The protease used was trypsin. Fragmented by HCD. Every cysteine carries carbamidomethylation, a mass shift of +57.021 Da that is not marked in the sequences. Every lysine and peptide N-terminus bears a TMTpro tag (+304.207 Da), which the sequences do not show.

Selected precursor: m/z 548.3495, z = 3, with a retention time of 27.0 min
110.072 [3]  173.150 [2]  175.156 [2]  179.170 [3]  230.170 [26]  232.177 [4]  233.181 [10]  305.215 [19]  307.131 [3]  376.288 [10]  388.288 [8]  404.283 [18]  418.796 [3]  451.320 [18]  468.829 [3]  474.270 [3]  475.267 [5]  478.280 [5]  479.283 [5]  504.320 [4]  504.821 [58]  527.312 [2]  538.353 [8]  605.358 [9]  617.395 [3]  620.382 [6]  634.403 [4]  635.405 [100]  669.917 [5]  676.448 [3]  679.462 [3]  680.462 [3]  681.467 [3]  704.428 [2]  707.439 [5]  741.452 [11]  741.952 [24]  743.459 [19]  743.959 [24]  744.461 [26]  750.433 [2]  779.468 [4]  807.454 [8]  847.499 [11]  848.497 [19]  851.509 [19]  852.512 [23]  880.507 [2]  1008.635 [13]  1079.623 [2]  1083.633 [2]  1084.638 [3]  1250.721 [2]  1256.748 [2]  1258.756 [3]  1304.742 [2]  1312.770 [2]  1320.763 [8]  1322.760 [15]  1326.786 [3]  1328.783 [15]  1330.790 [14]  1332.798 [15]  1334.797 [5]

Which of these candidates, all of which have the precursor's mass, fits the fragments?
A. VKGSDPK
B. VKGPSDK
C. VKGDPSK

C, peptide VKGDPSK.

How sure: 0.99
Annotation: 635.405 (y3+), 504.821 (b4++), 305.215 (tag ion), 404.283 (b1+), 451.320 (y1+), 1008.635 (b4+), 376.288 (a1+), 605.358 (int. KGD), 807.454 (y5+), 538.353 (y2+), 620.382 (y6++), 617.395 (y3-H2O+), 418.796 (b2++), 750.433 (y4+)